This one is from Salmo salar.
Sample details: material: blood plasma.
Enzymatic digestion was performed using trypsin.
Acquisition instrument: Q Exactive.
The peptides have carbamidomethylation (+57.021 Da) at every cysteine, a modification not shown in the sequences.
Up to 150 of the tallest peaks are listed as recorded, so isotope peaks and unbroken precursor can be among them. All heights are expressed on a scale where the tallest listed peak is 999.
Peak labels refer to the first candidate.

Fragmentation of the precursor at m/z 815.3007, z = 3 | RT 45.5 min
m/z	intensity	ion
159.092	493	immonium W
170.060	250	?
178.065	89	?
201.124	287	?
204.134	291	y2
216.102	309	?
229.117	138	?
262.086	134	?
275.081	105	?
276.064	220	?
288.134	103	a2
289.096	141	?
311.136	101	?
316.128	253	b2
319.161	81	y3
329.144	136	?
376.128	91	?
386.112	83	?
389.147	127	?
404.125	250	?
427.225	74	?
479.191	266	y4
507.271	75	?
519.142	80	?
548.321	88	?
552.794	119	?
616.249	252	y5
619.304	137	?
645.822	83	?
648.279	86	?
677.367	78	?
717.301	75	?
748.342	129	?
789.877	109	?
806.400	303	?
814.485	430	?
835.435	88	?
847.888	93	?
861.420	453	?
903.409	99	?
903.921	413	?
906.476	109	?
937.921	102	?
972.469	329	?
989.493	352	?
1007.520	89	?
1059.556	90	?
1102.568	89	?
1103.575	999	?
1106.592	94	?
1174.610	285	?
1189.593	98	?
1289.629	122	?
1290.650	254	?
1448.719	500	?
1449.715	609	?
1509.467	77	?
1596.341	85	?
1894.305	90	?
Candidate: WETCNVQNCSEECMHCN(+0.98)GK (90%)
Modified residues: deamidation on N17
Theoretical neutral mass: 2442.8756 Da
Share of listed intensity explained: 15%
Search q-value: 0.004
Protein: Plasminogen (LOC106571394, A0A1S3MAB2)
Residues: 173-191
Protein's organism: Salmo salar
Order not fixed by the main ion series: W1-E2, T3-M14, G18-K19